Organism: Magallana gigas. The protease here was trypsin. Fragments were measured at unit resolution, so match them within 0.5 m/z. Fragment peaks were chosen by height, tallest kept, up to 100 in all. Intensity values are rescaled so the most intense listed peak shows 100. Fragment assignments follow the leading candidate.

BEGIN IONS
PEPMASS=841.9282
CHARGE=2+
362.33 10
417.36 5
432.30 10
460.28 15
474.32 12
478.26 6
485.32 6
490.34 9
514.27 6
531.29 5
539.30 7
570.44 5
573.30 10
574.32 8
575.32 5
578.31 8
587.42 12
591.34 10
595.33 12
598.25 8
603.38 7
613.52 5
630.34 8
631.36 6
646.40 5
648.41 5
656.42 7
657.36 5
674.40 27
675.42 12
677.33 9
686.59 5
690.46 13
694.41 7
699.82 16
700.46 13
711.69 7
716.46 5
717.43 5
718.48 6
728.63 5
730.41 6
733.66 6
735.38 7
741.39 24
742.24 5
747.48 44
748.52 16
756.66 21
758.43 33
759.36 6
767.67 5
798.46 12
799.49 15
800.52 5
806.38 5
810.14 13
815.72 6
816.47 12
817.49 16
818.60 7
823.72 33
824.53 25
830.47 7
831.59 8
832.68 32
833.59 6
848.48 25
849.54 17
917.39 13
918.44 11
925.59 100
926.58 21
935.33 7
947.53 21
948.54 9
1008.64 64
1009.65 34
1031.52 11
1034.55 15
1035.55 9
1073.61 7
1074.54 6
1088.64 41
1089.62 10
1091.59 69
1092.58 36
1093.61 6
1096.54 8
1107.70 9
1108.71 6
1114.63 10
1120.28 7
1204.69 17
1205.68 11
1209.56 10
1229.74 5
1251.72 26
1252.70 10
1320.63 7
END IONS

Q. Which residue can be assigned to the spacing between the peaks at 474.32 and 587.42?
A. The gap comes to 113.10. The residue that fits is leucine or isoleucine (L/I), residue mass 113.08.

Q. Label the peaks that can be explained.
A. 432.30: b4, 474.32: y4, 570.44: y5-NH3, 578.31: b5-NH3, 587.42: y5, 595.33: b5, 700.46: y6, 730.41: a6, 741.39: b6-NH3, 742.24: b6-NH3 isotope, 756.66: y12 2+, 758.43: b6, 759.36: b6 isotope, 832.68: parent-H2O 2+, 925.59: y8, 926.58: y8 isotope, 1088.64: y9, 1089.62: y9 isotope, 1096.54: b9, 1209.56: b10, 1251.72: y10, 1252.70: y10 isotope, 1320.63: b11-H2O

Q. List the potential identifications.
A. GNIM(ox)YYPQIIEVAR
Posterior probability: 90%
Competing matches: ESNFLGSVTGSLQSQK selected as M+1 5%

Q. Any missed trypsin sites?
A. No, none.

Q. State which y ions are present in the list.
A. y4, y5, y6, y8, y9, y10 and y12.

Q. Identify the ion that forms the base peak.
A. m/z 925.59, ion y8, the last 8 residues (PQIIEVAR), charge 1+.

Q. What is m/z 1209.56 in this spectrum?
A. You are looking at b10 at m/z 1209.56, which corresponds to the first 10 residues (GNIMYYPQII), charge 1+.